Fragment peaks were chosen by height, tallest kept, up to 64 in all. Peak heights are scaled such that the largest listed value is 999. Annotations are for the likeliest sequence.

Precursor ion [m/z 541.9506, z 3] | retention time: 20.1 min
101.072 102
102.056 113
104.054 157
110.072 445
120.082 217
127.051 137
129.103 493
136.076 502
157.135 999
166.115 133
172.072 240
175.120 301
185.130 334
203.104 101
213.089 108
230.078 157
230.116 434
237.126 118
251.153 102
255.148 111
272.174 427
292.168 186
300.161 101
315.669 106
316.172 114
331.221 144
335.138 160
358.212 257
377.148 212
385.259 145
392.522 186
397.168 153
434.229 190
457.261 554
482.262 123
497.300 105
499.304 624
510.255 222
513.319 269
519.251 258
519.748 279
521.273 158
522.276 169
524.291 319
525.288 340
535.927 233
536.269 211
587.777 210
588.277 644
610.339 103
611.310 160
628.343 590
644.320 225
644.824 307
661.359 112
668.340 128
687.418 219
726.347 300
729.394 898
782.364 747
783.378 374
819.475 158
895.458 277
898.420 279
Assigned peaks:
* 102.056 = E immonium
* 104.054 = M immonium
* 110.072 = H immonium
* 172.072 = int. GGG
* 175.120 = y1+
* 255.148 = y2-NH3+
* 272.174 = y2+
* 385.259 = y3+
* 397.168 = b4+
* 499.304 = y4+
* 510.255 = b5+
* 536.269 = precursor-NH3+++
* 610.339 = y5-H2O+
* 611.310 = y5-NH3+
* 628.343 = y5+
* 729.394 = y6+
* 782.364 = b9+
* 895.458 = b10+
Rank 1: GMAHITGGGLTENIPR (0.99)
Formula: C68H114N22O22S
Calculated monoisotopic mass: 1622.8199 Da
Mass error: +6.2 ppm
Backbone bonds with an ion: 9 of 15
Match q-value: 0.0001
Source protein: Phosphoribosylformylglycinamidine cyclo-ligase (purM, A0A8S0WXI0)
Position in protein: 240-255
Order taken from the database: G1-H4, T6-G9

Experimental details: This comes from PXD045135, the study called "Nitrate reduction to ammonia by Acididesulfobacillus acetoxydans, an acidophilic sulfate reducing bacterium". The biological source of the sample is Acididesulfobacillus acetoxydans. Experimental condition: strain: DSM 29876; material: cells; medium: anoxic basal medium with glycerol and yeast extract; time: mid-exponential phase; treatment: nitrate as electron acceptor (20 mM nitrate). Digestion: trypsin. How were the spectra acquired? On Orbitrap Exploris 480, using HCD.